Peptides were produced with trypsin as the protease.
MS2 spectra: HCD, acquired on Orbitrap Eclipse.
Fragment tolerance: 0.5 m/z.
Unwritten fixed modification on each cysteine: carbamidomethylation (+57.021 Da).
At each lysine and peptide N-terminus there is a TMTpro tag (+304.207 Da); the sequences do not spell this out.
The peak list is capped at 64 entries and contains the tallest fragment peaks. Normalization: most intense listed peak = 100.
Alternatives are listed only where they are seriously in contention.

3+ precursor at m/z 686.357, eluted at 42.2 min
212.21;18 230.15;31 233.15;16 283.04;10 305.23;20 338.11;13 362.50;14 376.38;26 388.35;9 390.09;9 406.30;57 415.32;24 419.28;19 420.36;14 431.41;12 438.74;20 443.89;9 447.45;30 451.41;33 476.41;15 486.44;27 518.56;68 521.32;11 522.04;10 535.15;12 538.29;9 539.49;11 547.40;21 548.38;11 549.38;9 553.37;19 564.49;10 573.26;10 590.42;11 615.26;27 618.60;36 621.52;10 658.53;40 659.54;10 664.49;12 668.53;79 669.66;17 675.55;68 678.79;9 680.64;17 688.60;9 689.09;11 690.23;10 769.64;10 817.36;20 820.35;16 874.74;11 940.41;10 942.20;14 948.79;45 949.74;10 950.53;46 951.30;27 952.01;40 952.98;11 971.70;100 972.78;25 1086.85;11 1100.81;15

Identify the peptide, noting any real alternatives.
GGGAAGPGGAEPGEDTALLR (confident, 99%)

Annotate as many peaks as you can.
b(1) 362.50; b(2) 419.28; b(3) 476.41; y(9)^2 486.44; b(4) 547.40; y(12)^2 615.26; b(5) 618.60; b(6) 675.55; precursor-18^3 680.64; y(6) 688.60; y(7) 817.36; y(18)^2 or b(17)-18^2 820.35; y(8) 874.74; b(19)^2 942.20; y(9) 971.70; y(9) 13C 972.78; b(11) 1086.85; y(10) 1100.81

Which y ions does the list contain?
y6, y7, y8, y9, y10 and y12.

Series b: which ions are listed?
b1, b2, b3, b4, b5, b6, b11 and b19.

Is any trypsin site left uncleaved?
None present.

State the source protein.
Histone-lysine N-methyltransferase 2B (Kmt2b, O08550), residues 50 to 69.